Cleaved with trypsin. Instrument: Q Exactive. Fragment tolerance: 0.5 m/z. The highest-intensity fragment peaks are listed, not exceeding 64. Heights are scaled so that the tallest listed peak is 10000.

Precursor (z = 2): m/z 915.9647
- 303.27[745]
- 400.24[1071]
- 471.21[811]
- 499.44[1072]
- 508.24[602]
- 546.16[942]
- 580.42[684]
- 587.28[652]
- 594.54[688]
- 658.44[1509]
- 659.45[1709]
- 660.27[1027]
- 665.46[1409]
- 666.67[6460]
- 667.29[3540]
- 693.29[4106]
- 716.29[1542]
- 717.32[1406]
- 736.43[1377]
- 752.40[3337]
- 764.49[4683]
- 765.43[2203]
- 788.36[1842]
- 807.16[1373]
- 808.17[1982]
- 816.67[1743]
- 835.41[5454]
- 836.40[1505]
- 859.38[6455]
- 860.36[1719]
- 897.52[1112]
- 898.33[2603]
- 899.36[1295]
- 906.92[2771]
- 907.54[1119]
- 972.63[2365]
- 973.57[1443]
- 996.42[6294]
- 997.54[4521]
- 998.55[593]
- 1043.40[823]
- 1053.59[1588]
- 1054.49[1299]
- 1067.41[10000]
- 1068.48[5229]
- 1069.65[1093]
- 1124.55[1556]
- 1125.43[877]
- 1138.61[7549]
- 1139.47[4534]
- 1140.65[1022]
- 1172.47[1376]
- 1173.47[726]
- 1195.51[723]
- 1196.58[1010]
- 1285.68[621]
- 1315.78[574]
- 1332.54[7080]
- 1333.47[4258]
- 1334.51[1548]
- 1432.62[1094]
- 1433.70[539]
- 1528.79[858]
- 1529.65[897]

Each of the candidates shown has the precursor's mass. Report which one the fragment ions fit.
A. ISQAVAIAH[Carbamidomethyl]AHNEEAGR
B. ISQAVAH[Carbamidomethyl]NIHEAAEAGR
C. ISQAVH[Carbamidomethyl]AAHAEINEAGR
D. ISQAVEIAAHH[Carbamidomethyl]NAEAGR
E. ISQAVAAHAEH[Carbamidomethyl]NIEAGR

It's C: ISQAVH[Carbamidomethyl]AAHAEINEAGR. Match counts for b and y ions: 9 for A, 10 for B, 22 for C, 10 for D and 13 for E.

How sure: 90%
Ions assigned: 303.27: y(3); 400.24: b(4); 471.21: a(5); 499.44: b(5); 546.16: y(5); 659.45: y(6); 665.46: a(6); 666.67: y(12)++; 693.29: b(6); 716.29: y(13)++; 736.43: a(7); 764.49: b(7); 765.43: b(7) isotope; 788.36: y(7); 835.41: b(8); 836.40: b(8) isotope; 859.38: y(8); 860.36: y(8) isotope; 906.92: prec-H2O++; 972.63: b(9); 973.57: b(9) isotope; 996.42: y(9); 997.54: y(9) isotope; 1043.40: b(10); 1067.41: y(10); 1068.48: y(10) isotope; 1138.61: y(11); 1139.47: y(11) isotope; 1172.47: b(11); 1173.47: b(11) isotope; 1285.68: b(12); 1315.78: y(12)-NH3; 1332.54: y(12); 1333.47: y(12) isotope; 1528.79: b(14); 1529.65: b(14) isotope